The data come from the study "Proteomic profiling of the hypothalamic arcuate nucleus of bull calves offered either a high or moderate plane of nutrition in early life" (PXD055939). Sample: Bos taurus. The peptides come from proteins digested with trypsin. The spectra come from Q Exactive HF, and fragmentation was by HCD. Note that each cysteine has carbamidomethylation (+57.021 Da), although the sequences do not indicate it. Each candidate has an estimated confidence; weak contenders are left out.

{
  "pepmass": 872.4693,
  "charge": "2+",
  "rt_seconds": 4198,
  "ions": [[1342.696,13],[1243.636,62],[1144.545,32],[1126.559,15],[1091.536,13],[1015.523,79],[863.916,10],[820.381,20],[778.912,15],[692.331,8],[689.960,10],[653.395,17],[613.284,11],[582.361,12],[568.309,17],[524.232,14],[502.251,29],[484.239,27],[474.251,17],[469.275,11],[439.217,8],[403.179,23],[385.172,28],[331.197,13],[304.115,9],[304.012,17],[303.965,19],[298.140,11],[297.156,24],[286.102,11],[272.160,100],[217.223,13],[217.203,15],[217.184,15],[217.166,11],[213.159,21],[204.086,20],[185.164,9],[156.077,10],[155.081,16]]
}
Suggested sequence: LVQLAGAPEPAEPAQPGV
Chance of being right: 80%
Runners-up: something unlisted, 20%
Peaks accounted for:
- a2, 185.164
- b2, 213.159
- y3, 272.160
- internal PAQ, 297.156
- internal APE, 298.140
- internal PEPAE, 524.232
- y6, 568.309
- b6, 582.361
- b7, 653.395
- y11, 1091.536